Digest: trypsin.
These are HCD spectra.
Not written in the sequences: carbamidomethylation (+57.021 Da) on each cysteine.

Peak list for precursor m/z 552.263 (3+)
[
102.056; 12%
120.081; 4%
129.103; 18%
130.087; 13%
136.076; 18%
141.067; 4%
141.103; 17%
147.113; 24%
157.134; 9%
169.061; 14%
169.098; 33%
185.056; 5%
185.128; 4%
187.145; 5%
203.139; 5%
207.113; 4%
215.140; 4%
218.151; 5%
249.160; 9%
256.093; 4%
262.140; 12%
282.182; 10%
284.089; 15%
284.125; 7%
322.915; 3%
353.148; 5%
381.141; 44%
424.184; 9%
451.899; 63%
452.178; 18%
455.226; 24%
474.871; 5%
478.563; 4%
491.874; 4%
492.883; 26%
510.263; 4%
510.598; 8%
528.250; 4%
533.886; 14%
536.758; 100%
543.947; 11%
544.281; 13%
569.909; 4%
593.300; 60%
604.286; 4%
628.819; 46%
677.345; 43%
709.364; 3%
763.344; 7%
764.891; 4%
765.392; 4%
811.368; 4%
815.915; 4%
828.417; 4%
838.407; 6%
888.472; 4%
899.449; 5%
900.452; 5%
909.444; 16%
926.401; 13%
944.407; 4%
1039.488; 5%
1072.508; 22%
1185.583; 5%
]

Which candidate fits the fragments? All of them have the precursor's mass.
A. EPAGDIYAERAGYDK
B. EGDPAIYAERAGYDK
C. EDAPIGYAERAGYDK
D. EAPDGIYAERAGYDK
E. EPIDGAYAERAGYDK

Final answer: B, EGDPAIYAERAGYDK.

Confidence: almost certain
Peaks accounted for: 536.76 y9²⁺, 451.90 y12³⁺, 593.30 y10²⁺, 628.82 y11²⁺, 381.14 b4-H2O, 677.35 y12²⁺, 169.10 int(PA), 147.11 y1, 455.23 y8²⁺, 1072.51 y9, 129.10 y1-H2O, 136.08 immonium Y, 452.18 b5-H2O, 141.10 int(PA-CO), 909.44 y8, 284.09 b3-H2O, 169.06 b2-H2O, 130.09 y1-NH3, 262.14 y2, 102.06 a1, 282.18 int(PAI), 157.13 int(AI-CO), 284.13 int(DPA), 838.41 y7, 1185.58 y10, 185.13 int(AI), 709.36 y6